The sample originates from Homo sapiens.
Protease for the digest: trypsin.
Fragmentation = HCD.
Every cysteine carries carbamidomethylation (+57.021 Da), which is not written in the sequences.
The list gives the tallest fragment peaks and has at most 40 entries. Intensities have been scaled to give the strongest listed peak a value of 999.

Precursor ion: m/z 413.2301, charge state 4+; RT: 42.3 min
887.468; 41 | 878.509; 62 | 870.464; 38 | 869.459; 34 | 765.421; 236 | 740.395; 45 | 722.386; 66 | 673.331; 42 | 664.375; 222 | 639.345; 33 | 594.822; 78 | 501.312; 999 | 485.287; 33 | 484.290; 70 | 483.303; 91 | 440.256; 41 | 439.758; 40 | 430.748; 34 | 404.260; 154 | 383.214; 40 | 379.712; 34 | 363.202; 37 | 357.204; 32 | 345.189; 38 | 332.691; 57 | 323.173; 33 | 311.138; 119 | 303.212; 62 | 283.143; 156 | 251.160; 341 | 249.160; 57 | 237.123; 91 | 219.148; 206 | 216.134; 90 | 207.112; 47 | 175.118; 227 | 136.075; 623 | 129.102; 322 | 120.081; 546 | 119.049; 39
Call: VFSKFYLTYPTKR (firm)
Mods: none
Molecular formula: C81H120N18O19
Calculated mass: 1648.8977 Da
From protein: BTB/POZ domain-containing protein KCTD14 (KCTD14, Q9BQ13)
Protein positions: 228-240
Neutral mass: 1648.891 Da
Interpreted peaks: y4 (501.31); immonium Y (136.08); immonium F (120.08); y4++ (251.16); y6 (765.42); y1 (175.12); y5 (664.38); a2 (219.15); internal-FY-CO (283.14); y3 (404.26); internal-FY (311.14); y4-H2O (483.30); internal-SK (216.13); y9++ (594.82); y4-NH3 (484.29); y7 (878.51); y2 (303.21); y5++ (332.69); y7++ 13C (440.26); y7++ (439.76); y6++ (383.21); internal-FSK-H2O (345.19); internal-FSK (363.20); y7-H2O++ (430.75)